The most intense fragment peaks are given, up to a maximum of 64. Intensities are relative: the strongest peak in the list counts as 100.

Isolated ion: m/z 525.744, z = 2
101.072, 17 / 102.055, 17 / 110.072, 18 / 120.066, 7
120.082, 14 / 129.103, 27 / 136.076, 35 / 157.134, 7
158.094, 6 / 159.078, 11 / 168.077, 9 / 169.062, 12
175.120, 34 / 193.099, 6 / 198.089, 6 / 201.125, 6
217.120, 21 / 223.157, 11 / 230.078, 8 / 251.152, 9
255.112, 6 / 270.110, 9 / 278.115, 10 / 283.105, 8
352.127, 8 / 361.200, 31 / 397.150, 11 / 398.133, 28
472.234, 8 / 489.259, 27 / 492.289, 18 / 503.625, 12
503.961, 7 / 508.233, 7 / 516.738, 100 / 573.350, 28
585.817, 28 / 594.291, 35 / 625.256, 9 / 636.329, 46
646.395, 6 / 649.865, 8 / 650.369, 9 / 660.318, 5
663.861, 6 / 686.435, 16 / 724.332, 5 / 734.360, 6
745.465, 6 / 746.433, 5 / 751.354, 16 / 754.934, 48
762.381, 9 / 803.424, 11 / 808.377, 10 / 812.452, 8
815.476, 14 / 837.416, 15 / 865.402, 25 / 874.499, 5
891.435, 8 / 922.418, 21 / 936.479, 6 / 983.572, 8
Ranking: {"QGGGDFQWR": 0.99}
Formula: C46H63N15O14
Theoretical neutral mass: 1049.4679 Da
Matched intensity: 43%
Source protein: Uncharacterized protein (SAMN02745219_02172, A0A1M6I0Q8)
Residues whose order the peaks leave open: none
Annotated peaks: 101.072 [a1] | 120.082 [Imm-F] | 158.094 [a2] | 168.077 [b2-18] | 169.062 [b2-17] | 175.120 [y1] | 230.078 [int GGD] | 283.105 [b4-17] | 361.200 [y2] | 397.150 [b5-18] | 398.133 [b5-17] | 472.234 [y3-17] | 489.259 [y3] | 516.738 [precursor-18^2] | 636.329 [y4] | 751.354 [y5] | 808.377 [y6] | 865.402 [y7] | 922.418 [y8]

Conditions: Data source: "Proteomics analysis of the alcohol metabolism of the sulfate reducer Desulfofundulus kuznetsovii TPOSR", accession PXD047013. Sample origin: Desulfofundulus sp. TPOSR. Sample conditions: strain: TPOSR (DSM 110707); genome: GCF_011393055.1; material: cells; treatment: methanol (20 mM) as electron donor; time: mid-exponential phase. The digestion used trypsin. Which instrument and fragmentation? Orbitrap Exploris 480 and HCD.